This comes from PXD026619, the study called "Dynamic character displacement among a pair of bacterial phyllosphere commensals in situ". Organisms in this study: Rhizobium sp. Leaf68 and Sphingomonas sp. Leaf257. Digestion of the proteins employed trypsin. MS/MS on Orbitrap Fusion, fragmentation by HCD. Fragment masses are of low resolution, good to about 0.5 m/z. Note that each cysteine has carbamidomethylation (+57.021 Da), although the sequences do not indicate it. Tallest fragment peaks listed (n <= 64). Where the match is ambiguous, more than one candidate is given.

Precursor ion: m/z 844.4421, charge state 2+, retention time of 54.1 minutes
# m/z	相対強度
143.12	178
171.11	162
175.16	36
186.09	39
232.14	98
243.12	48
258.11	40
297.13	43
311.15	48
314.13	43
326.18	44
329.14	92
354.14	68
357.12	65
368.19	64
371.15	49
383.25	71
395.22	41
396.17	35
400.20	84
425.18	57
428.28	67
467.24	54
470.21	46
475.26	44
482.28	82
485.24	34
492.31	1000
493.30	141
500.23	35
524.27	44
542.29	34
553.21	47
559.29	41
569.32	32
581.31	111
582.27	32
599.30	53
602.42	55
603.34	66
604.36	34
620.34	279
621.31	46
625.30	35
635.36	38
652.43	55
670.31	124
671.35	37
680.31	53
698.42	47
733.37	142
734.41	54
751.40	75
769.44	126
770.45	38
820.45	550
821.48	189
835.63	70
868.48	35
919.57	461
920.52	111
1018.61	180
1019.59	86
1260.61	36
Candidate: AVEGAGGQVVSLQPYGR, 99%
Modified residues: none | Molecular formula: C73H118N22O24 | Error: +0.4 ppm | Matched intensity: 79% | Bonds covered: 14 of 16 | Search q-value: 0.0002 | Measured neutral mass: 1686.870 Da | Order not shown by the fragments: A1-V2, E3-G4
Peak assignments: y4+ at 492.31, y7+ at 820.45, y8+ at 919.57, y5+ at 620.34, y7+ isotope at 821.48, y9+ at 1018.61, a2+ at 143.12, b2+ at 171.11, y6+ at 733.37, y4+ isotope at 493.30, b9+ at 769.44, b8+ at 670.31, y8+ isotope at 920.52, y2+ at 232.14, a4+ at 329.14, y9+ isotope at 1019.59, a5+ at 400.20, b9-H2O+ at 751.40, prec-H2O++ at 835.63, b5+ at 428.28, y5-NH3+ at 603.34, b4+ at 357.12, b8-H2O+ at 652.43, y6+ isotope at 734.41, b6-H2O+ at 467.24, y5+ isotope at 621.31, y4-NH3+ at 475.26, b7-H2O+ at 524.27, y3+ at 395.22, b9+ isotope at 770.45, b8+ isotope at 671.35, y1+ at 175.16, y12+ at 1260.61, b10+ at 868.48, b6+ at 485.24, y5-NH3+ isotope at 604.36, b7+ at 542.29